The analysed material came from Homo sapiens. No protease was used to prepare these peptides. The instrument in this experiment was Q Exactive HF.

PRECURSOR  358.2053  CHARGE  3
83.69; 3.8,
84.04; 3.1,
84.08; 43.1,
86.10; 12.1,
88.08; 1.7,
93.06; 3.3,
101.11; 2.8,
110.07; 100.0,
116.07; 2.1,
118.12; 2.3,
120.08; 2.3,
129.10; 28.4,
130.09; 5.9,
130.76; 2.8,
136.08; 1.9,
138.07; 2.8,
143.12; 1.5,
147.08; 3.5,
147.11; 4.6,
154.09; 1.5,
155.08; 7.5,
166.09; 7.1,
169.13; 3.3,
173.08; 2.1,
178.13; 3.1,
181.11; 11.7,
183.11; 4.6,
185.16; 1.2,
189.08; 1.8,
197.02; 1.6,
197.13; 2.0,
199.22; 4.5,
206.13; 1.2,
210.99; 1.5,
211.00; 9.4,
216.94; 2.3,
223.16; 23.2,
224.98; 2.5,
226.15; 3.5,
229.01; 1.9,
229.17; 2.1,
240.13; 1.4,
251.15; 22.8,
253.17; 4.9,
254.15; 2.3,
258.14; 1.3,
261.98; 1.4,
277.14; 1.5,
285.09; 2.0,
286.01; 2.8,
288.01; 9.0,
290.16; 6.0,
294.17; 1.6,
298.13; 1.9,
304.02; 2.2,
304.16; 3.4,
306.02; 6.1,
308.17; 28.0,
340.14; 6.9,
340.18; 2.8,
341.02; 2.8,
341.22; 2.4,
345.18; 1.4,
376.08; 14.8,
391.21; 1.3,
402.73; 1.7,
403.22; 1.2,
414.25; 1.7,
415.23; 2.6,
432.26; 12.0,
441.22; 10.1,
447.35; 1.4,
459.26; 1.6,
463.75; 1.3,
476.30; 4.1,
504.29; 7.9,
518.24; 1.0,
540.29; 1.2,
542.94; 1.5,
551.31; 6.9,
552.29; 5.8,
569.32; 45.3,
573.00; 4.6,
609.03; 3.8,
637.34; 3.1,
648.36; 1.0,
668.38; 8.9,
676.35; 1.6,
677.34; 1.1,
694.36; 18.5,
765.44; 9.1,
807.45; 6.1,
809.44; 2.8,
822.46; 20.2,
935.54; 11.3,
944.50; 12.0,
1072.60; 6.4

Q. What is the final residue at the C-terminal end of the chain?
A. K, that is, lysine.

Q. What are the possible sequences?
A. HLGPVHREK, probability 99%

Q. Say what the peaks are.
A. 84.04 [imm. E-H2O] | 84.08 [imm. K-NH3] | 86.10 [imm. L/I] | 101.11 [imm. K] | 110.07 [imm. H] | 129.10 [y1-H2O] | 130.09 [y1-NH3] | 147.11 [y1] | 155.08 [int(GP)] | 169.13 [int(PV-CO)] | 197.13 [int(PV)] | 223.16 [a2] | 251.15 [b2] | 254.15 [int(GPV)] | 258.14 [y2-H2O] | 290.16 [b3-H2O] | 294.17 [int(HR)] | 308.17 [b3] | 391.21 [int(GPVH)] | 402.73 [y7-H2O 2+] | 403.22 [y7-NH3 2+] | 414.25 [y3-H2O] | 415.23 [y3-NH3] | 432.26 [y3] | 463.75 [b8 2+] | 476.30 [a5] | 504.29 [b5] | 551.31 [y4-H2O] | 552.29 [y4-NH3] | 569.32 [y4] | 668.38 [y5] | 765.44 [y6] | 822.46 [y7] | 935.54 [y8] | 1072.60 [precursor]

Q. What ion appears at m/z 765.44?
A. The peak at m/z 765.44 comes from y6, that is, the last 6 residues (PVHREK), charge 1+.